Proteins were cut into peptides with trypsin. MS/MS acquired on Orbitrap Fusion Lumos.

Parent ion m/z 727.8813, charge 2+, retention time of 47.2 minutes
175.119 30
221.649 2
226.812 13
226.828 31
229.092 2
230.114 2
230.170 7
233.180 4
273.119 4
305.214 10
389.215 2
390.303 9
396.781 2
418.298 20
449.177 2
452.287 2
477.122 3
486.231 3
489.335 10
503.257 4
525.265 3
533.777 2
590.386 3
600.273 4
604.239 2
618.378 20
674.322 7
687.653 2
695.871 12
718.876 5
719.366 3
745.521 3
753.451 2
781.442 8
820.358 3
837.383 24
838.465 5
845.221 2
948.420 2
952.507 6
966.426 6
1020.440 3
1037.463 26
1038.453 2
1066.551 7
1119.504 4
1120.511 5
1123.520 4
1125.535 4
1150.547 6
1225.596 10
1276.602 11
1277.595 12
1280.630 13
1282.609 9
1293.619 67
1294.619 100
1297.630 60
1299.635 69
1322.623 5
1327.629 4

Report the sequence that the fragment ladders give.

The precursor, m/z 727.8813 with charge state 2+, has neutral mass 1453.748 Da.

Reading from the C-terminal end, the y series starts at water plus a proton (19.018):
y1 175.119: +156.101 = R
y3 389.215: +214.096 = perhaps D + V (order unknown)
y4 503.257: +114.042 = N
y6 674.322: +171.065 = perhaps G + N (order unknown)
y7 837.383: +163.061 = Y
y8 966.426: +129.043 = E
y9 1037.463: +71.037 = A
Difference between MH+ and the last y ion: 417.29 = L/I with the terminal +304.21

With a proton (1.007) as the starting point, the b ladder from the N-terminus reads:
b1 418.298: +417.291 = L/I with the terminal +304.21
b2 489.335: +71.037 = A
b3 618.378: +129.043 = E
b4 781.442: +163.064 = Y
b5 838.465: +57.023 = G
b6 952.507: +114.042 = N
b7 1066.551: +114.044 = N
Mass difference, last b ion to MH+ minus H2O: 370.19 = a gap of unknown composition

Result: [TMTpro]-LAEYGNN{214.096}R, incomplete where a mass is shown. Mass does not tell L from I, so L stands for either.

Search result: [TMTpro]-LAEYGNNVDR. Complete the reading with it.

The gap of 214.096 is VD, calculated 214.095.
The peptide's calculated mass is 1453.749 Da.

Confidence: 0.99
Marked peaks: y(1) (175.119), y(9) (1037.463), y(7) (837.383), b(1) (418.298), b(3) (618.378), b(2) (489.335), intact tag (305.214), a(1) (390.303), b(4) (781.442), b(7) (1066.551), y(6) (674.322), b(6) (952.507), y(8) (966.426), precursor-H2O^2 (718.876), b(5) (838.465), y(5)-NH3 (600.273), y(2)-NH3 (273.119), y(4) (503.257), precursor-NH3^2 (719.366), y(4)-NH3 (486.231), y(7)-NH3 (820.358), a(3) (590.386), y(9)-NH3 (1020.440), y(8)-H2O (948.420), y(3) (389.215), a(4) (753.451), internal YGNN (449.177)